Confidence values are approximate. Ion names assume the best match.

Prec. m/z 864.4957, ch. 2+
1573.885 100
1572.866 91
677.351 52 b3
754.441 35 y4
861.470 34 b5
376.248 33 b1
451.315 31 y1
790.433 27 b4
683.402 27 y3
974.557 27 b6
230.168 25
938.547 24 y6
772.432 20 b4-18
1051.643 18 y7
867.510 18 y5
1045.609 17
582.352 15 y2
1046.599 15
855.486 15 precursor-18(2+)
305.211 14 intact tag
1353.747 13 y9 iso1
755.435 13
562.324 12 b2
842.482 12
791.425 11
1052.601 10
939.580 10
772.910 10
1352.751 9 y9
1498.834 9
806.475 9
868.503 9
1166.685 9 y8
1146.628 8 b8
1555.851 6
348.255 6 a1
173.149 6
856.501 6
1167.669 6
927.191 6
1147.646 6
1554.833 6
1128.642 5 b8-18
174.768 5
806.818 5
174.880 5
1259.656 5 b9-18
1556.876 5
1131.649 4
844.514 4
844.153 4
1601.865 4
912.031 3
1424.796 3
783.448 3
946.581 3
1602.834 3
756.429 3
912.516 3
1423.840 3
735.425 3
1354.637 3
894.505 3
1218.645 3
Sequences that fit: {"[TMTpro]-AWDIAIATMK[TMTpro]": 0.99}
Modifications: a TMTpro tag on the N-terminus and a TMTpro tag on K10; Bonds covered: 9 of 9; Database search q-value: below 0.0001; Protein match: Peptidyl-prolyl cis-trans isomerase FKBP4 (FKBP4, Q02790); Position in protein: 89-98; Organism: Homo sapiens; Neutral mass: 1726.977 Da; Stretches of unproven order: none

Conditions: The study's record names Homo sapiens and Bos taurus. Conditions of this sample: strain: Expi293; material: cell line tryptic peptides; treatment: Tris quench. The proteins had been digested by trypsin. Instrument: Orbitrap Ascend; fragmentation: HCD.